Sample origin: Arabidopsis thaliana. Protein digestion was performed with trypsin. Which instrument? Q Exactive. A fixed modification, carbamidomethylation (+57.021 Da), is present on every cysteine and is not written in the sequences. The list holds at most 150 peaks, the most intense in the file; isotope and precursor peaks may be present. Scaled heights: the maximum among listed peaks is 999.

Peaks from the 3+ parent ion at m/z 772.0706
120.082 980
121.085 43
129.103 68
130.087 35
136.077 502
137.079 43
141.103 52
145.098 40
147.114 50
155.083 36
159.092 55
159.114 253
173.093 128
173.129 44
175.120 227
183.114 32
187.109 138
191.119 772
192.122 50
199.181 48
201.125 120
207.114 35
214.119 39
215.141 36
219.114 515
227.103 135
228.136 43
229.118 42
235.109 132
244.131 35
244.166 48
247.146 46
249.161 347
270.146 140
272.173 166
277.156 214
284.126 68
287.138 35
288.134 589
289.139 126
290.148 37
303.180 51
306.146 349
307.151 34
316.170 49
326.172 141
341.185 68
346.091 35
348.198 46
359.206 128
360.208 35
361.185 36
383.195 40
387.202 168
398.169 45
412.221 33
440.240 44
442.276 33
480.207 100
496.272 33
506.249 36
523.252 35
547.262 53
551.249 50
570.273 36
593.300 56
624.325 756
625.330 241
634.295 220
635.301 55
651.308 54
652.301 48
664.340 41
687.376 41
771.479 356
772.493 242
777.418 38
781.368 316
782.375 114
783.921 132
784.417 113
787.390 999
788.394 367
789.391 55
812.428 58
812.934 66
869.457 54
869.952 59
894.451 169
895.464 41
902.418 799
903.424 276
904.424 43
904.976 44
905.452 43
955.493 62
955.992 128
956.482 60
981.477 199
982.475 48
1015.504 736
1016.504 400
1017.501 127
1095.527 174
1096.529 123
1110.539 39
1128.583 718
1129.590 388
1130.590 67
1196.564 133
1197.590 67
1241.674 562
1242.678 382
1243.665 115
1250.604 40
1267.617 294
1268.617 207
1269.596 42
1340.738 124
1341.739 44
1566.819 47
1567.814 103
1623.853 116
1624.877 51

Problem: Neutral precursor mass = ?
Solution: With 1.00728 as the proton mass, (m/z − 1.00728) × 3 = 2313.190 Da.

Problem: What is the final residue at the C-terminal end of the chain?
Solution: Arginine, symbol R.

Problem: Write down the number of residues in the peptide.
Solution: Residue count: 21.

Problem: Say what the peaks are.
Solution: y1 +R (175.120), y2 +Q (303.180), y3 +H (440.240), y5 +PS (624.325), y6 +Y (787.390), y7 +D (902.418), y8 +L (1015.504), y9 +L (1128.583), y10 +L (1241.674), y11 +V (1340.738), y13 +PE (1566.819), y13++ (783.921), y14 +G (1623.853), y14++ (812.428), y15++ +N (869.457), y16++ +A (904.976), y17++ +T (955.493), b2 +AF (219.114), b3 +S (306.146), b3-H2O (288.134), b4-H2O (387.202), a2 (191.119), int. TA-CO (145.098), int. GP (155.083), int. SV-CO (159.114), int. TA (173.093), int. VT-CO (173.129), int. VT-H2O (183.114), int. SV (187.109), int. VT (201.125), int. FS-CO (207.114), int. PE (227.103), int. EV (229.118), int. FS (235.109), int. GPE (284.126), int. TAN (287.138), int. PEV (326.172), int. GPEV (383.195), int. NGPE (398.169), Imm-F (120.082), Imm-Y (136.077), Imm-F isotope (121.085), Imm-Y isotope (137.079), a2 isotope (192.122), b3-H2O isotope (289.139), b3 isotope (307.151), y5 isotope (625.330), y13++ isotope (784.417), y6 isotope (788.394), y6 2nd isotope (789.391), y14++ isotope (812.934), y15++ isotope (869.952), y7 isotope (903.424), y7 2nd isotope (904.424), y17++ isotope (955.992), y8 isotope (1016.504), y8 2nd isotope (1017.501), y9 isotope (1129.590), y9 2nd isotope (1130.590), y10 isotope (1242.678), y11 isotope (1341.739)

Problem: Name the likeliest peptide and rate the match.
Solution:
1. AFSVTANGPEVLLLDYPSHQR (99%)

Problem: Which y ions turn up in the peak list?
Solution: y1, y2, y3, y5, y6, y7, y8, y9, y10, y11, y13, y14, y15, y16 and y17.

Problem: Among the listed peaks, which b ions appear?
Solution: b2 and b3.